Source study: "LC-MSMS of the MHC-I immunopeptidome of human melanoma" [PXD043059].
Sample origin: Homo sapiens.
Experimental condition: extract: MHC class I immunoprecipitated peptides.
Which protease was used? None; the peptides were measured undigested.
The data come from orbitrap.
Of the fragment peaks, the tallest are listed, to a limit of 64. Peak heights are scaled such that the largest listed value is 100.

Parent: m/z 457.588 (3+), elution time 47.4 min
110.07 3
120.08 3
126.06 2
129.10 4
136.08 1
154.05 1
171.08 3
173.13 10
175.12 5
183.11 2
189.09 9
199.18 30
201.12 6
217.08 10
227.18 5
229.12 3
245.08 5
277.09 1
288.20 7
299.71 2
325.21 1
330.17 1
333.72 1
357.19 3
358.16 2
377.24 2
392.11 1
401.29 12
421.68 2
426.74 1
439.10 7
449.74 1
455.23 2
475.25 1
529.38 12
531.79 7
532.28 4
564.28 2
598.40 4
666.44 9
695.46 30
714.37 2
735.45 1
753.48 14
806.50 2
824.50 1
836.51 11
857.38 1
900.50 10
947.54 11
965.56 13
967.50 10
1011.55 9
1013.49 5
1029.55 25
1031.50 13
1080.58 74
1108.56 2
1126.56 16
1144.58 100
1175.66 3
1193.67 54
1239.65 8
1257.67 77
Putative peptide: ILDEM[Oxidation]SHKLRL (firm)
Elemental formula: C59H103N17O18S
Explained intensity: 76%
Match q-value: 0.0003
From protein: Dihydroxyacetone phosphate acyltransferase (GNPAT, O15228)
Taxon: Homo sapiens
Stretches of unproven order: E4-M5
Peak assignments:
m/z 110.07: imm(H)
m/z 199.18: a2
m/z 201.12: int(LD-CO)
m/z 217.08: int(DE-CO)
m/z 227.18: b2
m/z 229.12: int(LD)
m/z 245.08: int(DE)
m/z 277.09: int(EM[Oxidation])
m/z 288.20: y2
m/z 325.21: y5-NH3++
m/z 333.72: y5++
m/z 358.16: int(LDE)
m/z 377.24: y6++
m/z 392.11: int(DEM[Oxidation])
m/z 401.29: y3
m/z 529.38: y4
m/z 564.28: y9-NH3++
m/z 666.44: y5
m/z 753.48: y6
m/z 836.51: y7-CH4SO
m/z 965.56: y8-CH4SO
m/z 1011.55: y8-H2O
m/z 1029.55: y8
m/z 1080.58: y9-CH4SO
m/z 1126.56: y9-H2O
m/z 1144.58: y9
m/z 1175.66: b10-CH4SO
m/z 1193.67: y10-CH4SO
m/z 1239.65: b10
m/z 1257.67: y10